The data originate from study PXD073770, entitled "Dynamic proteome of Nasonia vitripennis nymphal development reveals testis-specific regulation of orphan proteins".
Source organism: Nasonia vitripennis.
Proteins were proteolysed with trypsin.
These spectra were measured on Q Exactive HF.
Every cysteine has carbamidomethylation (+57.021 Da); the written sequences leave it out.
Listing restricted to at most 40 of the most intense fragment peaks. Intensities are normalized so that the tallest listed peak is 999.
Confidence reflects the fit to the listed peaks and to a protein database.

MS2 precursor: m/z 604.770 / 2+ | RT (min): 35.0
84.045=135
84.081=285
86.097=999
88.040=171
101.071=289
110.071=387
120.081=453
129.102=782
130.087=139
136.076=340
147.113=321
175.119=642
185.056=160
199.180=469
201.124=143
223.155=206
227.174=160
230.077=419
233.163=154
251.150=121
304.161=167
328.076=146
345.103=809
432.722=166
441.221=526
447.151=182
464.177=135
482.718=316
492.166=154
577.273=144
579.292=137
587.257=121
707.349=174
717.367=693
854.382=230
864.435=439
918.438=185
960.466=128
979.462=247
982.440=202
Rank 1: DNDFIYHER (very strong)
Modified residues: none | Monoisotopic mass: 1207.5258 Da | Intensity explained: 56% | Order not shown by the fragments: D1-N2, I5-Y6
Peak labels: Imm-E-H2O at 84.045 | Imm-L/I at 86.097 | a1 at 88.040 | Imm-H at 110.071 | Imm-F at 120.081 | Imm-Y at 136.076 | y1 at 175.119 | b2 at 230.077 | y2 at 304.161 | b3-NH3 at 328.076 | b3 at 345.103 | y6²⁺ at 432.722 | y3 at 441.221 | y5 at 717.367 | y6 at 864.435 | y7 at 979.462
Likely also present: LLQM(+15.99)QEQFR (2+), giving b2 at 227.174 | y4 at 579.292 | y5 at 707.349 | y6 at 854.382 | y7 at 982.440